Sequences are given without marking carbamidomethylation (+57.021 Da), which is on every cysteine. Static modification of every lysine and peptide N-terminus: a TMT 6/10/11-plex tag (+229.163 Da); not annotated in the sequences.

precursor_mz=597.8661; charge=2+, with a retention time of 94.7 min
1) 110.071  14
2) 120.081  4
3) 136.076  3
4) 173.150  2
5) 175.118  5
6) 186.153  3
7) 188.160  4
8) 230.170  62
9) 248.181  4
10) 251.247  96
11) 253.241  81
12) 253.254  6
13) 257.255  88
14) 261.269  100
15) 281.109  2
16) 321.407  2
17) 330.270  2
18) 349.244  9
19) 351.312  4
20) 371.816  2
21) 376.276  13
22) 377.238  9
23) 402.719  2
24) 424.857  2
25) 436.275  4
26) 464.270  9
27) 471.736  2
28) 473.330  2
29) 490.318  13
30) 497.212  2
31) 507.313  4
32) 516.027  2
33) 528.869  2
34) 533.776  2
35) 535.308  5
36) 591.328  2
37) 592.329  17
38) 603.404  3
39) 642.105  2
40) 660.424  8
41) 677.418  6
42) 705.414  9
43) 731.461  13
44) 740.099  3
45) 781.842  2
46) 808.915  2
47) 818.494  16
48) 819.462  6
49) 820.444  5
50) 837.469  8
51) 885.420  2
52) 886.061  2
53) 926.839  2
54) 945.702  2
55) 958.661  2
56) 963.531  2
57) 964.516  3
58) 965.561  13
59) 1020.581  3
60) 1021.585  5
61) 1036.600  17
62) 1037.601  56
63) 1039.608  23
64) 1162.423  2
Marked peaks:
120.081,F immonium
230.170,whole tag
349.244,a1
376.276,y1
377.238,b1
436.275,a2
464.270,b2
490.318,y2
507.313,a3
535.308,b3
592.329,b4
603.404,y3
660.424,y4
677.418,a5
705.414,b5
731.461,y5
818.494,y6
819.462,b6
Shortlist:
  FSAGINK (very high)
Elemental formula: C49[13C]8H93N11[15N]2O14; Mass error: +0.2 ppm; Bonds covered: 6 of 6; Residues the ladder does not order: none

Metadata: Material from Mytilus galloprovincialis was analysed. Recorded for this sample: run type: fraction series; material: gills; mixed conditions: control, solvent control (acetone) and TDCPP 10 µg/L at 7 and 28 days; extract: high pH reversed-phase peptide fraction; fraction: fraction 7. The enzyme used for digestion was trypsin. Instrument: LTQ Orbitrap Elite.